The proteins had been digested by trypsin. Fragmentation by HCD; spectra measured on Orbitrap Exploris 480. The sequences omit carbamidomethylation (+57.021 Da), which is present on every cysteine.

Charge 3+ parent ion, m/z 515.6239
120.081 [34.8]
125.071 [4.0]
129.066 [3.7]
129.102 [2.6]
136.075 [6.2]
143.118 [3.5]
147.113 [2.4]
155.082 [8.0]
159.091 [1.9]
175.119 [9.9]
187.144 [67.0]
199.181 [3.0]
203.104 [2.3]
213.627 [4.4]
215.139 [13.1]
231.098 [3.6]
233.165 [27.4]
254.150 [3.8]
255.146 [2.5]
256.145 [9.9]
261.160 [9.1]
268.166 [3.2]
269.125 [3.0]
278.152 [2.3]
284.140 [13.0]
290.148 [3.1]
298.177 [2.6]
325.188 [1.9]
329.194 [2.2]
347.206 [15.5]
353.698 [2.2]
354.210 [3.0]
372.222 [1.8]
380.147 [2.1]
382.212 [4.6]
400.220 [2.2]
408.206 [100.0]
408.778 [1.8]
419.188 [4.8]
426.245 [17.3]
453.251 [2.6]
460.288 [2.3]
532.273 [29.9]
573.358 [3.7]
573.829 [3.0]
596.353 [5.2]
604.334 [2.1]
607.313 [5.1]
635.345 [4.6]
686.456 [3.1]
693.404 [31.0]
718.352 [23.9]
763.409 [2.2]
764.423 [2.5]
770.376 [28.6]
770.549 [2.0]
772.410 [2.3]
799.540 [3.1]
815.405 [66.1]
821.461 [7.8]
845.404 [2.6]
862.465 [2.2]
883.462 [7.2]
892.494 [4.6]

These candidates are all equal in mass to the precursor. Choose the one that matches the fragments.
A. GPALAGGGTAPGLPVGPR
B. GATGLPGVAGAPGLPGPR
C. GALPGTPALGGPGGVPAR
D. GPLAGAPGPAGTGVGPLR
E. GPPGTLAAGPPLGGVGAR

B, which is GATGLPGVAGAPGLPGPR. b and y ions matched in the spectrum: 3 for A, 11 for B, 3 for C, 3 for D and 2 for E.

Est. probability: 0.99
Assigned peaks: b2 = 129.066; y1 = 175.119; y4^2 = 213.627; y2-NH3 = 255.146; b4-H2O = 269.125; y3 = 329.194; y7^2 = 347.206; a5 = 372.222; b5-H2O = 382.212; b5 = 400.220; y4 = 426.245; y6 = 596.353; b8-H2O = 635.345; y7 = 693.404; b10-H2O = 763.409; y9 = 821.461; y10 = 892.494
Another precursor seems to contribute: TIPWLEDR, charge 2, m/z 515.27; its peaks: b2 = 215.139; y2 = 290.148; y3 = 419.188; y4 = 532.273; y5 = 718.352; y6 = 815.405